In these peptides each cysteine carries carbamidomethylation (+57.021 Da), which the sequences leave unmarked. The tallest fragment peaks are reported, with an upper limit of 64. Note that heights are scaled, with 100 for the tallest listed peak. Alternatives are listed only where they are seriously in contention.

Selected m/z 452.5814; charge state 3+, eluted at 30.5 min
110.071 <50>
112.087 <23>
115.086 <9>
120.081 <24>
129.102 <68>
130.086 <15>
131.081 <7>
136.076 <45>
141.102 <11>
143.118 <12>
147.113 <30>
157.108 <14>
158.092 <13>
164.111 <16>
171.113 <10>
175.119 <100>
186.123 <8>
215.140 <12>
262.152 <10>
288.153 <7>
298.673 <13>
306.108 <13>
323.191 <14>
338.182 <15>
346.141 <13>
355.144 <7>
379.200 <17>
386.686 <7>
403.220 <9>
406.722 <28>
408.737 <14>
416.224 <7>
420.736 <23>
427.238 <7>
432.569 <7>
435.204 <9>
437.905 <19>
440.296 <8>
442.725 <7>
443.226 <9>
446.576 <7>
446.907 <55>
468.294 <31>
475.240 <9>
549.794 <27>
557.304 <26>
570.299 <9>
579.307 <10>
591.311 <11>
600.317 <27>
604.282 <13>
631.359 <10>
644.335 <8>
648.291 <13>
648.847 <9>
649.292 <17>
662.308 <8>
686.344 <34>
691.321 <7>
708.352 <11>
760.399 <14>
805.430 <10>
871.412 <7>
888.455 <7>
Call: RTPLYEQHRR
Conf.: confident, 99%
PTMs: none
Elemental formula: C58H94N22O16
Calculated monoisotopic mass: 1354.7218 Da
Mass error: +0.4 ppm
Bond coverage: 7 of 9
Observed mass: 1354.722 Da
Ions assigned:
110.071 <50> imm H
112.087 <23> imm R-NH3
115.086 <9> unassigned
120.081 <24> unassigned
129.102 <68> unassigned
130.086 <15> unassigned
131.081 <7> unassigned
136.076 <45> imm Y
141.102 <11> unassigned
143.118 <12> unassigned
147.113 <30> unassigned
157.108 <14> y1-H2O
158.092 <13> y1-NH3
164.111 <16> unassigned
171.113 <10> unassigned
175.119 <100> y1
186.123 <8> unassigned
215.140 <12> unassigned
262.152 <10> unassigned
288.153 <7> unassigned
298.673 <13> y4^2+
306.108 <13> unassigned
323.191 <14> unassigned
338.182 <15> b3-NH3
346.141 <13> unassigned
355.144 <7> unassigned
379.200 <17> unassigned
386.686 <7> unassigned
403.220 <9> unassigned
406.722 <28> unassigned
408.737 <14> unassigned
416.224 <7> unassigned
420.736 <23> unassigned
427.238 <7> unassigned
432.569 <7> unassigned
435.204 <9> unassigned
437.905 <19> unassigned
440.296 <8> a4
442.725 <7> unassigned
443.226 <9> unassigned
446.576 <7> prec-H2O^3+
446.907 <55> prec-NH3^3+
468.294 <31> b4
475.240 <9> unassigned
549.794 <27> y8^2+
557.304 <26> unassigned
570.299 <9> unassigned
579.307 <10> y4-NH3
591.311 <11> b9^2+
600.317 <27> y9^2+
604.282 <13> unassigned
631.359 <10> b5
644.335 <8> unassigned
648.291 <13> unassigned
648.847 <9> unassigned
649.292 <17> unassigned
662.308 <8> unassigned
686.344 <34> unassigned
691.321 <7> unassigned
708.352 <11> y5-NH3
760.399 <14> b6
805.430 <10> unassigned
871.412 <7> y6-NH3
888.455 <7> b7

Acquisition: The protease used was trypsin. Measured on Orbitrap Exploris 480 (HCD).